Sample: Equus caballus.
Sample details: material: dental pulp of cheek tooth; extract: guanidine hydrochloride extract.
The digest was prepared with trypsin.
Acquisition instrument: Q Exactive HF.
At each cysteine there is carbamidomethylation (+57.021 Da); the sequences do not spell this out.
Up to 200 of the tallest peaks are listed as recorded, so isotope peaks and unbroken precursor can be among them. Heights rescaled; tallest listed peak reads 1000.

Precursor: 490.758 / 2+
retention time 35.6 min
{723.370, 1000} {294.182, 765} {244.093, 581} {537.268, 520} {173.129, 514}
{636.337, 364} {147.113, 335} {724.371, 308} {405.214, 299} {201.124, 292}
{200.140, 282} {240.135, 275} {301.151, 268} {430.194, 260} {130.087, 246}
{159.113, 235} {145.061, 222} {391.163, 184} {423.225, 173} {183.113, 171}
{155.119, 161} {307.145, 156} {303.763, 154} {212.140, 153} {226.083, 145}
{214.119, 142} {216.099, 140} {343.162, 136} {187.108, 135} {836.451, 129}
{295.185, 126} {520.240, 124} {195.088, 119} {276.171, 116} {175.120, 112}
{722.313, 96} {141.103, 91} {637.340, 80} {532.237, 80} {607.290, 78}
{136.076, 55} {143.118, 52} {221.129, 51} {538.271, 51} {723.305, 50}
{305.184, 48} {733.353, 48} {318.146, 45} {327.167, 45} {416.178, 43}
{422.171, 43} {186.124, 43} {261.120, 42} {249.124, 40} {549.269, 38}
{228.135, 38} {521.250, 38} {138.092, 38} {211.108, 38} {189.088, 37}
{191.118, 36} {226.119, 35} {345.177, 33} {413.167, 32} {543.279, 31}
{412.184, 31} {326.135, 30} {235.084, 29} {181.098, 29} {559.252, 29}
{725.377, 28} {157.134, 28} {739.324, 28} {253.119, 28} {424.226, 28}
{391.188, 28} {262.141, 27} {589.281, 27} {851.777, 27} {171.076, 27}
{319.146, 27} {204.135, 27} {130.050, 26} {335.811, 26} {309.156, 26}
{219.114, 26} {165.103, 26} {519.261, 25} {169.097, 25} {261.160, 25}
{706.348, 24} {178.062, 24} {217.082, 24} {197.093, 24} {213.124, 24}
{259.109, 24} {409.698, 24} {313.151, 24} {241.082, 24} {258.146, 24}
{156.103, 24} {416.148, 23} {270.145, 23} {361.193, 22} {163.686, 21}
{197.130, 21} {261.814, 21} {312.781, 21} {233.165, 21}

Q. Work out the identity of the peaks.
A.
* 147.113 = y1 +K
* 294.182 = y2 +F
* 423.225 = y3 +E
* 537.268 = y4 +N
* 636.337 = y5 +V
* 723.370 = y6 +S
* 836.451 = y7 +L
* 145.061 = b2 +GS
* 258.146 = b3 +L
* 345.177 = b4 +S
* 130.087 = y1-NH3
* 276.171 = y2-H2O
* 405.214 = y3-H2O
* 519.261 = y4-H2O
* 520.240 = y4-NH3
* 706.348 = y6-NH3
* 240.135 = b3-H2O
* 327.167 = b4-H2O
* 159.113 = int SV-CO
* 169.097 = int SV-H2O
* 173.129 = int SL-CO
* 183.113 = int SL-H2O
* 186.124 = int VN-CO
* 187.108 = int SV
* 201.124 = int SL
* 214.119 = int VN
* 216.099 = int NE-CO
* 226.083 = int NE-H2O
* 244.093 = int NE
* 301.151 = int SVN
* 343.162 = int VNE
* 391.163 = int NEF
* 430.194 = int SVNE
* 295.185 = y2 isotope
* 424.226 = y3 isotope
* 538.271 = y4 isotope
* 637.340 = y5 isotope
* 724.371 = y6 isotope
* 725.377 = y6 2nd isotope

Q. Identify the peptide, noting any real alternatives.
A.
* GSLSVNEFK (0.99)